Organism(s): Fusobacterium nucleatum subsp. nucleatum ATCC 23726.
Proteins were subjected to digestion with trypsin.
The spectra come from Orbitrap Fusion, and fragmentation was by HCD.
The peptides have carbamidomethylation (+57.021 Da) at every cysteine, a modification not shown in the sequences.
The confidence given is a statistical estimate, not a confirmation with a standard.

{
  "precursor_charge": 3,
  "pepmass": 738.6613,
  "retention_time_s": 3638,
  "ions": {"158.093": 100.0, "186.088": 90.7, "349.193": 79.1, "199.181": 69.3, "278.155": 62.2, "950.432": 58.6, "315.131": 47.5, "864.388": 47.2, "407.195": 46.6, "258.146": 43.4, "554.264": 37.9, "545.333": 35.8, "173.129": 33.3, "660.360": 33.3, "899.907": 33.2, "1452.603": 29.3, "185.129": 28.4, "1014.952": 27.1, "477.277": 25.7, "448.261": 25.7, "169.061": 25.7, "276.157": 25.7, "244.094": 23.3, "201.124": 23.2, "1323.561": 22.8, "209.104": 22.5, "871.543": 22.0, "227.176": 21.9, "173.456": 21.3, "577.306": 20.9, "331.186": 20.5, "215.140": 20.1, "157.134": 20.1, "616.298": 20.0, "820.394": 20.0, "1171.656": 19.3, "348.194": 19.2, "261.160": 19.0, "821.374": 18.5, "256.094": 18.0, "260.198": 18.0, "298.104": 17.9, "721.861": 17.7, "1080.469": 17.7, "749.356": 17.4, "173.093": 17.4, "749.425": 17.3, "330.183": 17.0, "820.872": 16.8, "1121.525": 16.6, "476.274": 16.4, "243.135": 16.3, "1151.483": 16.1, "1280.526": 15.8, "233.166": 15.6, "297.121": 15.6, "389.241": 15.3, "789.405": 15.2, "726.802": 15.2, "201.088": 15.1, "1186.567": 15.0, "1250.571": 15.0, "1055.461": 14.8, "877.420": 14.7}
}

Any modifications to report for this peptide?
Affirmative: deamidation on N16.

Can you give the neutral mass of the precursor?
2212.962 Da = 3 × (m/z − 1.00728).

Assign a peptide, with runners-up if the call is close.
* NAETASGERYADEAGN[Deamidated]EVAMK (98%)

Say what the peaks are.
278.155 (y(2)), 349.193 (y(3)), 448.261 (y(4)), 577.306 (y(5)), 749.356 (y(7)), 820.394 (y(8)), 820.872 (y(15)++), 864.388 (y(16)++), 899.907 (y(17)++), 950.432 (y(18)++), 1014.952 (y(19)++), 186.088 (b(2)), 315.131 (b(3)), 169.061 (b(2)-NH3), 297.121 (b(3)-H2O), 298.104 (b(3)-NH3), 158.093 (a(2)), 173.093 (int(TA)), 201.088 (int(AE)), 244.094 (int(AGN[Deamidated])), 821.374 (y(15)++ 13C)

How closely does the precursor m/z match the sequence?
The calculated m/z comes out at 738.6587, for an error of +3.5 ppm.